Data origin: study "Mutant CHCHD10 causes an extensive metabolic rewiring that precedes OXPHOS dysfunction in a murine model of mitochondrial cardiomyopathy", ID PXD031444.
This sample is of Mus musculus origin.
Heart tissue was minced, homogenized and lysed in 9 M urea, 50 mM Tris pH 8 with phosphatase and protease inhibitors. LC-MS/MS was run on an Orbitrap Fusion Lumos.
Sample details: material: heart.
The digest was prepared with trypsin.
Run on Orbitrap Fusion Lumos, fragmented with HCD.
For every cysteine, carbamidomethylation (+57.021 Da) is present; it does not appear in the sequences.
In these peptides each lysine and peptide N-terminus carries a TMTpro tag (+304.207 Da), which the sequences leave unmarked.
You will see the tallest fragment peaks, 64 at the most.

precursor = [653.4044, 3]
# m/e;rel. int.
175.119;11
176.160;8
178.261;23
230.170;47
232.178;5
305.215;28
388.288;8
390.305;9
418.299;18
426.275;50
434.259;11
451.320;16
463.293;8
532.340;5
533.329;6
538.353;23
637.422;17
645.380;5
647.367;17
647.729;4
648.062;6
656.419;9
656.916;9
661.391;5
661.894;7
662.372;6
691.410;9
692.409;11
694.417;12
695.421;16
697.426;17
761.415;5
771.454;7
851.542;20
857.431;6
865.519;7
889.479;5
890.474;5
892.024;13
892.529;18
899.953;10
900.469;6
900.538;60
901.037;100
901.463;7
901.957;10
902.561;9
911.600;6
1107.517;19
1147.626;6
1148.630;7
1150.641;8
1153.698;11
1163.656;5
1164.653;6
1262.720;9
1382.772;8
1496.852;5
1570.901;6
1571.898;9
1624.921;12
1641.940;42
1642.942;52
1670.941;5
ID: INDNQKVSK 0.90
Mods: only the fixed ones | Molecular formula: C67[13C]21H151N17[15N]6O25 | Intensity explained: 20% | Bond coverage: 8 of 8 | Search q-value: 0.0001 | Protein's organism: Mus musculus | Residues the ladder does not order: none
Annotated peaks: intact tag (305.215), y2 (538.353), b1 (418.299), b3 (647.367), y3 (637.422), y1 (451.320), y6++ isotope (656.916), a1 (390.305), y6++ (656.419), b6++ isotope (661.894), parent-NH3+++ isotope (648.062), b4 (761.415), b5 (889.479), b2 (532.340), b6++ (661.391), parent-NH3+++ (647.729)